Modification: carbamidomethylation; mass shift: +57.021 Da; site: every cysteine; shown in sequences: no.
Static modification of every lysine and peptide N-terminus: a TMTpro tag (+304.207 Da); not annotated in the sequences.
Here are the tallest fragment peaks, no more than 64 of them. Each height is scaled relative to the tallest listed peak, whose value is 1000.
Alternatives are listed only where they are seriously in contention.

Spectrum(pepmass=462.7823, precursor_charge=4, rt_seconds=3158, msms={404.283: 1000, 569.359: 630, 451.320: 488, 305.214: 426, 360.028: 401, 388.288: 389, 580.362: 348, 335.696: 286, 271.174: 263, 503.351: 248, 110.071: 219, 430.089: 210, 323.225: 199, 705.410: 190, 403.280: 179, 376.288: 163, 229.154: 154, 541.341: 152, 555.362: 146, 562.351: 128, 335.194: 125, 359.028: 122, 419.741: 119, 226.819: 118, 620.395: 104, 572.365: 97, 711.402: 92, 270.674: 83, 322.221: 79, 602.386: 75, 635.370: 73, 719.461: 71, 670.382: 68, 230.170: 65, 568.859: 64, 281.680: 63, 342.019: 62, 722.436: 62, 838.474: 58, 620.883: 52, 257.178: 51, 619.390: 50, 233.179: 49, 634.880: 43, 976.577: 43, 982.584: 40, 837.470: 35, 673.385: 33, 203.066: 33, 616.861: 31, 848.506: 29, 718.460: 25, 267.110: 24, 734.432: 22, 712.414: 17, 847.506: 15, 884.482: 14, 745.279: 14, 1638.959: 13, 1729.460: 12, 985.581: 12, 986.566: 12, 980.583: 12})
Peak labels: y1 451.320; y2 580.362; y3 711.402; y6++ 673.385; b1 404.283; b2 503.351; b4 705.410; b5++ 569.359; b6++ 634.880; y2-H2O 562.351; y2-H2O++ 281.680; a1 376.288; internal SD 203.066; internal SDK 635.370; internal VSDK 734.432; whole tag 305.214
Call: VVSDKMEK [99%]
PTMs: only the fixed ones
Calculated mass: 1847.1008 Da
Precursor error: -0.4 ppm
Share of listed intensity explained: 47%
Bond coverage: 6 of 7
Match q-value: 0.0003
Stretches of unproven order: S3-D4

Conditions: Protease: trypsin. MS instrument: Orbitrap Fusion Lumos.